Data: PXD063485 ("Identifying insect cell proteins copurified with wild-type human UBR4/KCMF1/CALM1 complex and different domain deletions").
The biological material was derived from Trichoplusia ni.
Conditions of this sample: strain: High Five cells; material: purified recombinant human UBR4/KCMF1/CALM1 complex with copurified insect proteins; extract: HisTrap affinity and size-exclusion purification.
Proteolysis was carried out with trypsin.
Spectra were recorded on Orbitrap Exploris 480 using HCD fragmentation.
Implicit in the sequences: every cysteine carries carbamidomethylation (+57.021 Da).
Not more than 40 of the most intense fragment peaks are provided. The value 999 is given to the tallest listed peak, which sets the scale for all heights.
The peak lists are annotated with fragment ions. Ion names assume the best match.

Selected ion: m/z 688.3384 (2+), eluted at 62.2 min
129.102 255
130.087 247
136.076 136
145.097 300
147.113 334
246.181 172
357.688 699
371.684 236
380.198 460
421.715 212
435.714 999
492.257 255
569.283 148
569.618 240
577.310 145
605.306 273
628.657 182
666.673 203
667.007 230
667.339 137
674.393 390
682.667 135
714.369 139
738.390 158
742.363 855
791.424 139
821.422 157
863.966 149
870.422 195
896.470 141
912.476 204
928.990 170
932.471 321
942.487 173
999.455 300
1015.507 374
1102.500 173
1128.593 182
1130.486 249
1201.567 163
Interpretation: no reliable match
Precursor neutral mass: 1374.662 Da